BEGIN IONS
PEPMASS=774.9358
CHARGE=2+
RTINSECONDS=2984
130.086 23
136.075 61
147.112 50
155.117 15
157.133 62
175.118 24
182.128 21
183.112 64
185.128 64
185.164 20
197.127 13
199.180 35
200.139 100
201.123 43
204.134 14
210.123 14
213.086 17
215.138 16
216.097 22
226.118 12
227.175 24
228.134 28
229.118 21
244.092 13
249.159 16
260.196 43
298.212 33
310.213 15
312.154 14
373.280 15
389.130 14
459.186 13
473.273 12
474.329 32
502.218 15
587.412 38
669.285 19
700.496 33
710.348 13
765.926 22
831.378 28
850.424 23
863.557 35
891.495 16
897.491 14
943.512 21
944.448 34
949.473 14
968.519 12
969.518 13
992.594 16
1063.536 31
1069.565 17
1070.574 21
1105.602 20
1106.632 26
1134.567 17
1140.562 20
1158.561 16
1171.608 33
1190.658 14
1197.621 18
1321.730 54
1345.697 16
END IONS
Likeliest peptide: QVTNNEYIITIIK (confidence 99%)
Chemical formula: C70H117N17O22; Theoretical neutral mass: 1547.8559 Da; Explained intensity: 54%; Cleavages seen: 10 of 12; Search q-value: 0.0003; Observed mass: 1547.857 Da; Order not fixed by the main ion series: Q1-V2, T3-N4
Fragment ions:
y1-NH3: 130.086
imm. Y: 136.075
y1: 147.112
int. VT-H2O: 183.112
int. IT-H2O: 197.127
int. II-CO: 199.180
a2: 200.139
int. VT: 201.123
b2-H2O: 210.123
int. IT: 215.138
int. TN: 216.097
int. II: 227.175
b2: 228.134
int. NE: 244.092
y2: 260.196
b3-NH3: 312.154
y3: 373.280
int. TNNE: 459.186
y4: 474.329
y5: 587.412
b6-NH3: 669.285
y6: 700.496
precursor-H2O^2: 765.926
y7: 863.557
b8-H2O: 944.448
y8: 992.594
y9: 1106.632
y11: 1321.730

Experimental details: The sample: organism: Dichocoenia stokesii; material: coral nubbin (tissue with skeleton). The peptides come from proteins digested with trypsin. Acquisition was done on Orbitrap Fusion Lumos.